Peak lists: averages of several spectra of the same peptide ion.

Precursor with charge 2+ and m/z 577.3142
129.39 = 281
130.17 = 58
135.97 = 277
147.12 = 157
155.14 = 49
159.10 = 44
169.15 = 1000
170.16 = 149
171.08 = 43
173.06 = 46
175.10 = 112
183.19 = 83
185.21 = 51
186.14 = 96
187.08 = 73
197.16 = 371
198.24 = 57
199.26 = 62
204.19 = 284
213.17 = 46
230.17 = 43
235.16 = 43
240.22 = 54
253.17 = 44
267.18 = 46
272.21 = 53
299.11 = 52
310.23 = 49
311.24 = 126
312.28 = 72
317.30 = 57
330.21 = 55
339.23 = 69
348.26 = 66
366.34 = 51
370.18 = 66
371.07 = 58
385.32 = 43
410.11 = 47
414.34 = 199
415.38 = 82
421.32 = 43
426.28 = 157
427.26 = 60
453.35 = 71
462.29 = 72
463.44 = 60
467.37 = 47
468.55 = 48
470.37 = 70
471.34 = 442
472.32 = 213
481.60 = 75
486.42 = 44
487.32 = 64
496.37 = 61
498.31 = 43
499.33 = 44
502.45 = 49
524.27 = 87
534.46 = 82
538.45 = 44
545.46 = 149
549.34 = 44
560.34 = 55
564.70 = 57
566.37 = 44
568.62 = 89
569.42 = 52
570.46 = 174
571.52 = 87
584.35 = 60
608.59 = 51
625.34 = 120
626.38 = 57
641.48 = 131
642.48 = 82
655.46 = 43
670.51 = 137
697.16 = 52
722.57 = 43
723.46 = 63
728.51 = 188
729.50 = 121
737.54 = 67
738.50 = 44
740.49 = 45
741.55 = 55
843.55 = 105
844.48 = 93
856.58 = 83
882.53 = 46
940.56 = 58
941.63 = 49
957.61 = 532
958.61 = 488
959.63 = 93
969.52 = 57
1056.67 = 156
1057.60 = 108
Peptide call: PVNDSAVGPIGK
Confidence: 0.99
Formula: C50H84N14O17
Intensity explained: 47%
Residues the ladder does not order: none
Peak identities: 147.12 y1; 169.15 a2; 186.14 y2-18; 197.16 b2; 204.19 y2; 311.24 b3; 317.30 y3; 414.34 y4; 426.28 b4; 427.26 b4+i; 453.35 y5-18; 471.34 y5; 496.37 b5-17; 566.37 b6-18; 568.62 p-18(2+); 570.46 y6; 571.52 y6+i; 584.35 b6; 641.48 y7; 655.46 a7; 723.46 b8-17; 728.51 y8; 740.49 b8; 843.55 y9; 940.56 y10-17; 957.61 y10; 1056.67 y11; 1057.60 y11+i

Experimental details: The sample was sourced from Zea mays. The spectra were recorded with HCD fragmentation. Expect fragment mass errors of up to 0.5 m/z.